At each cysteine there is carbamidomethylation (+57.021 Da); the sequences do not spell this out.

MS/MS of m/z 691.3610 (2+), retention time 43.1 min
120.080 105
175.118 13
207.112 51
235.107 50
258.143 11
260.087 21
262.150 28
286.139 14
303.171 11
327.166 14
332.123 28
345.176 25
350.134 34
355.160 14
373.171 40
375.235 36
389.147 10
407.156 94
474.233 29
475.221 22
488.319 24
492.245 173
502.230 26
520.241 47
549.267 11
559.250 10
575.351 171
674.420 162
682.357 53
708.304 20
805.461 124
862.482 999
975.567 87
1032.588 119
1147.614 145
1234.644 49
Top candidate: FSDGIGMVSILSR
Confidence in the match: confident
Modifications: none
Calculated monoisotopic mass: 1380.7071 Da
Precursor mass error: +0.2 ppm
From protein: Uncharacterized protein (FEAC_25880, A0A0D8FQY1)
Protein's organism: Ferrimicrobium acidiphilum
Order not fixed by the main ion series: none
Peak identities: 175.12 y1+ | 262.15 y2+ | 375.24 y3+ | 488.32 y4+ | 575.35 y5+ | 674.42 y6+ | 805.46 y7+ | 862.48 y8+ | 975.57 y9+ | 1032.59 y10+ | 1147.61 y11+ | 1234.64 y12+ | 235.11 b2+ | 350.13 b3+ | 407.16 b4+ | 520.24 b5+ | 708.30 b7+ | 332.12 b3-H2O+ | 389.15 b4-H2O+ | 502.23 b5-H2O+ | 559.25 b6-H2O+ | 207.11 a2+ | 492.25 a5+ | 682.36 parent-H2O++ | 260.09 int. SDG | 286.14 int. DGI | 373.17 int. SDGI | 120.08 F immonium

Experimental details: Sample origin: Ferrimicrobium acidiphilum DSM 19497. Conditions of this sample: strain: DSM 19497; material: cells. Protease for the digest: trypsin. Which instrument and fragmentation? Orbitrap Fusion and HCD.